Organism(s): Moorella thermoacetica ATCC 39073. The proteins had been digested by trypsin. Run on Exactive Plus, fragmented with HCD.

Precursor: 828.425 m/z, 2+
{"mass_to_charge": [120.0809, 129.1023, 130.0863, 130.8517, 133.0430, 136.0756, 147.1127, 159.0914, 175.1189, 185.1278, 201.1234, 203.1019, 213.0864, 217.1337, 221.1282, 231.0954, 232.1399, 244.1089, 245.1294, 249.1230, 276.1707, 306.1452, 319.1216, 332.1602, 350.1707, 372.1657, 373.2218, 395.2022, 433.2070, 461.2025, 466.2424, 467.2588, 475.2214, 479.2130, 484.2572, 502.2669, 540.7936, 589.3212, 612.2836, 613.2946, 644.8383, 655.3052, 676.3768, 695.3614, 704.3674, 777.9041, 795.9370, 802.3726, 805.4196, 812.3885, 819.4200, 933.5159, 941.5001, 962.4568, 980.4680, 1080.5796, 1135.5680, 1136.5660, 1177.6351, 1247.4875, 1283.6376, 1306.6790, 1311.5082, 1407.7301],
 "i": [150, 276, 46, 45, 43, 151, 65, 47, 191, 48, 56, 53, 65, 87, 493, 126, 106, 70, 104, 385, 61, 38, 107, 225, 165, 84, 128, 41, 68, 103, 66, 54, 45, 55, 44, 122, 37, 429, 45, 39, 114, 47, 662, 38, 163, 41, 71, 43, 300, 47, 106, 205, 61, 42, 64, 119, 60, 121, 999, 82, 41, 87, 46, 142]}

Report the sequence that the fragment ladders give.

The precursor's neutral mass is 1654.835 Da, given m/z 828.425 and charge 2+.

y ions: C-terminus first, starting mass water plus a proton (19.018):
y1 175.1189: +156.1011 = R
y2 232.1399: +57.0210 = G
y3 395.2022: +163.0623 = Y
y4 466.2424: +71.0402 = A
y6 676.3768: +210.1344 = a gap consistent with L/I + P
y7 805.4196: +129.0428 = E
y8 933.5159: +128.0963 = K
y9 1080.5796: +147.0637 = F
y10 1177.6351: +97.0555 = P
y11 1306.6790: +129.0439 = E
y12 1407.7301: +101.0511 = T
Last y ion to MH+: 248.11 = a gap consistent with F + T

Reading from the N-terminal end, the b series starts at a proton (1.007):
b2 249.1230: +248.1157 = a gap consistent with F + T
b3 350.1707: +101.0477 = T
b4 479.2130: +129.0423 = E
b? 980.4680: +501.2550 = an unassigned stretch

That gives (248.1157 Da)TEPFKE(210.1344 Da)AYGR; these steps do not settle the rest.

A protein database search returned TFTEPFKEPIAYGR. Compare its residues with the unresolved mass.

- TF: calculated 248.116, observed 248.1157
- PI: calculated 210.137, observed 210.1344
Whole peptide: calculated 1654.836 Da, measured 1654.835.

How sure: near certain
Peaks accounted for: immonium F (120.0809), immonium Y (136.0756), y1 (175.1189), internal IA (185.1278), internal TE-CO (203.1019), internal TE-H2O (213.0864), internal PF-CO (217.1337), a2 (221.1282), internal TE (231.0954), y2 (232.1399), internal PF (245.1294), b2 (249.1230), internal FK (276.1707), b3-H2O (332.1602), b3 (350.1707), internal PFK (373.2218), y3 (395.2022), b4-H2O (461.2025), y4 (466.2424), y8(2+) (467.2588), internal FTEP (475.2214), b4 (479.2130), internal EPFK (502.2669), y9(2+) (540.7936), y10(2+) (589.3212), y11-H2O(2+) (644.8383), y6 (676.3768), y12-H2O(2+) (695.3614), y12(2+) (704.3674), y13(2+) (777.9041), y7 (805.4196), precursor-H2O(2+) (819.4200), y8 (933.5159), b8-H2O (962.4568), b8 (980.4680), y9 (1080.5796), y10 (1177.6351), y11 (1306.6790), y12 (1407.7301)